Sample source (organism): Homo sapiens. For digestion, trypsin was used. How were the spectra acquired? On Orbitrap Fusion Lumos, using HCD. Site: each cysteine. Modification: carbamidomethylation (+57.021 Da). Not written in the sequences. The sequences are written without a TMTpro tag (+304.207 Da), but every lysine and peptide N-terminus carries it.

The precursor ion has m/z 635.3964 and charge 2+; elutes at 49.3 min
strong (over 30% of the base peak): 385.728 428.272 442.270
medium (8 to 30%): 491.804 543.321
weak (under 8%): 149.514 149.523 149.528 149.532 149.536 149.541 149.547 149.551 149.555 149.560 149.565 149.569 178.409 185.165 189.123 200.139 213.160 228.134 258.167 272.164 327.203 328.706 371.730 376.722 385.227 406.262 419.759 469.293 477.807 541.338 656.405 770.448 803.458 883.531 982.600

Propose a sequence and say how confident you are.
THINIVVIG (confidence 0.99)

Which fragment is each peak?
internal-IV-CO 185.165; y2 189.123; internal-IN-CO 200.139; internal-IV 213.160; internal-IN 228.134; internal-NIV 327.203; b4-H2O 2+ 376.722; b4 2+ 385.728; b1 406.262; b5 2+ 442.270; b6 2+ 491.804; b7 2+ 541.338; b2 543.321; b3 656.405; b4 770.448; b5 883.531; b6 982.600

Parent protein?
Elongation factor 1-alpha 1 (EEF1A1, P68104), residues 6 to 14; it is shared, with other genes numbering 2.

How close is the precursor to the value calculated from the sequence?
That is an error of +0.4 ppm, since the calculated m/z is 635.3961.

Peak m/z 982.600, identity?
Identity of m/z 982.600: b6 - the first 6 residues (THINIV), charge 1+.